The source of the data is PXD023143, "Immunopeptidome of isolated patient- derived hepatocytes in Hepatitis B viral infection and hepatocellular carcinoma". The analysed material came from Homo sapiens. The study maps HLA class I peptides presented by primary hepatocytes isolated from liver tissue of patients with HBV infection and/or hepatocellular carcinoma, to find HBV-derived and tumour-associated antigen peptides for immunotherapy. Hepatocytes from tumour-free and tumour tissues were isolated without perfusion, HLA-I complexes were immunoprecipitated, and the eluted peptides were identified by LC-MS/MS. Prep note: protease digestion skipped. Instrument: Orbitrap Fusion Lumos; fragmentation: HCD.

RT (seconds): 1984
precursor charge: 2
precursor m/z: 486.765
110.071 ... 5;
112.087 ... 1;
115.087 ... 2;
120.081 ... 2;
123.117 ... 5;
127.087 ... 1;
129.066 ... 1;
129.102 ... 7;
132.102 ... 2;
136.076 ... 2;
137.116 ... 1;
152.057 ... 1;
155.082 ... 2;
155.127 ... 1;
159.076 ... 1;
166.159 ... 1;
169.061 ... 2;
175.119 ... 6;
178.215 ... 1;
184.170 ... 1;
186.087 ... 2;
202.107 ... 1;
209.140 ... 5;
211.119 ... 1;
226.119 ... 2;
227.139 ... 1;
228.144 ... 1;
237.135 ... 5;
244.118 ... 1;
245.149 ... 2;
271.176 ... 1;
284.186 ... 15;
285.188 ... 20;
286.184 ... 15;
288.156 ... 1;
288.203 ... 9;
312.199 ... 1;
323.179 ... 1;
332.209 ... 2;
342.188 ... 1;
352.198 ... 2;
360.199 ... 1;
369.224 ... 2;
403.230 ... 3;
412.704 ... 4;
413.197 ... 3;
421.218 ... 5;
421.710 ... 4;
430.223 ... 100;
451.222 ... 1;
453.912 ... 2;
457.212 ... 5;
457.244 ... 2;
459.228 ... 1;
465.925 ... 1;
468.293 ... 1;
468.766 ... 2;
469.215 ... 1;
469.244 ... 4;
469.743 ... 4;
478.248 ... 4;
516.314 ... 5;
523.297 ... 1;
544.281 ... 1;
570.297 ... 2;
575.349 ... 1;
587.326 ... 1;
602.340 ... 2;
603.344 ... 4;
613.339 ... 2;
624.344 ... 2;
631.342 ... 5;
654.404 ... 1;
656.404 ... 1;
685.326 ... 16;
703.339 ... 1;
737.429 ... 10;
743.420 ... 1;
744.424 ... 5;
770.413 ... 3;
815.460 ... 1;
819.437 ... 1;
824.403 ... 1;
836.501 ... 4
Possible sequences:
- GQRDLDRI: 0.99
Molecular formula: C39H69N15O14; Monoisotopic mass: 971.5148 Da; Share of listed intensity explained: 20%; Bond coverage: 6 of 7; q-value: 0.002
Fragment annotation:
imm(R-NH3)	112.087
y1	132.102
b2-NH3	169.061
b2	186.087
y2-NH3	271.176
y2	288.203
b3	342.188
y3	403.230
b7-NH3²⁺	412.704
b7²⁺	421.218
b4	457.212
prec-NH3²⁺	478.248
y4	516.314
b5	570.297
y5	631.342
b6	685.326
y6-NH3	770.413
b7-NH3	824.403